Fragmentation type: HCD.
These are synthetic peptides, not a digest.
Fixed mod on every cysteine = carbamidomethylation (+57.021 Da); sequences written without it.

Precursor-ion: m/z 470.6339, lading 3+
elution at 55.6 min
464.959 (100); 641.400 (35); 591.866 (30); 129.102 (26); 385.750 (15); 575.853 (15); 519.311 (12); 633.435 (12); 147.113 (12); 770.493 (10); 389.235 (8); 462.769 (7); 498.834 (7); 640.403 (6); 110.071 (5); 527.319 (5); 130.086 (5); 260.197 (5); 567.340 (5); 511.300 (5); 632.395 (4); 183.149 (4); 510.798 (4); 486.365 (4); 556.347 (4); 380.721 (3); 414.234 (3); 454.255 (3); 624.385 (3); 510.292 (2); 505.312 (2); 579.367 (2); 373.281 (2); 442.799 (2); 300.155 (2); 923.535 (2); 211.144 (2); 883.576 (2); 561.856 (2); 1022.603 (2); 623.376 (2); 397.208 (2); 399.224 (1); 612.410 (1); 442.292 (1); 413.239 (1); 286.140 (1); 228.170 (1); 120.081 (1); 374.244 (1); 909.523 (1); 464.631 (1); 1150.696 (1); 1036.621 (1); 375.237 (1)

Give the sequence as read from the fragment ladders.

Precursor record: m/z 470.6339 | charge 3+ | neutral mass 1408.880 Da.

The y series goes from the C-terminus, and its starting value is water plus a proton (19.018):
y1 147.113: +128.095 = K
y2 260.197: +113.084 = L/I
y3 373.281: +113.084 = L/I
y4 486.365: +113.084 = L/I
y5 633.435: +147.070 = F
y6 770.493: +137.058 = H
y7 883.576: +113.083 = L/I
Last y ion to MH+: 526.31 = unidentified residues

b series, read from the N-terminus, beginning at a proton (1.007):
b2 228.170: +227.163 = a gap that fits K + V (order open)
b? 414.234: +186.064 = a gap that fits W, or A + D, or E + G (order open)
b? 527.319: +113.085 = L/I
b? 640.403: +113.084 = L/I
b? 1150.696: +510.293 = unidentified residues
MH+ minus water minus the last b ion: 241.18 = a gap that fits K + L/I (order open)

The steps fix <gap 227.163><gap 186.064>LLHFLLLK, where a mass stands for residues that they leave open. Any L could be I.

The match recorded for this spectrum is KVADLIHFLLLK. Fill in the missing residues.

227.163 = KV (calculated 227.163)
186.064 = AD (calculated 186.064)
Calculated mass 1408.881 Da; observed 1408.880 Da.

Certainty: 99%
Annotated peaks: 110.071 [H immonium] | 120.081 [F immonium] | 129.102 [y(1)-H2O] | 130.086 [y(1)-NH3] | 147.113 [y(1)] | 211.144 [b(2)-NH3] | 228.170 [b(2)] | 260.197 [y(2)] | 286.140 [internal VAD] | 300.155 [internal ADL] | 373.281 [y(3)] | 374.244 [internal FLL] | 380.721 [b(7)-NH3^2] | 385.750 [y(6)^2] | 389.235 [b(7)^2] | 397.208 [b(4)-NH3] | 399.224 [internal VADL] | 413.239 [internal ADLI] | 414.234 [b(4)] | 442.292 [y(7)^2] | 454.255 [b(8)-NH3^2] | 462.769 [b(8)^2] | 464.631 [prec-H2O^3] | 464.959 [prec-NH3^3] | 486.365 [y(4)] | 498.834 [y(8)^2] | 510.292 [b(5)-NH3] | 510.798 [b(9)-NH3^2] | 511.300 [internal LIHF] | 519.311 [b(9)^2] | 527.319 [b(5)] | 556.347 [y(9)^2] | 567.340 [b(10)-NH3^2] | 575.853 [b(10)^2] | 591.866 [y(10)^2] | 612.410 [a(6)] | 623.376 [b(6)-NH3] | 632.395 [b(11)^2] | 633.435 [y(5)] | 640.403 [b(6)] | 641.400 [y(11)^2] | 770.493 [y(6)] | 883.576 [y(7)] | 1150.696 [b(10)]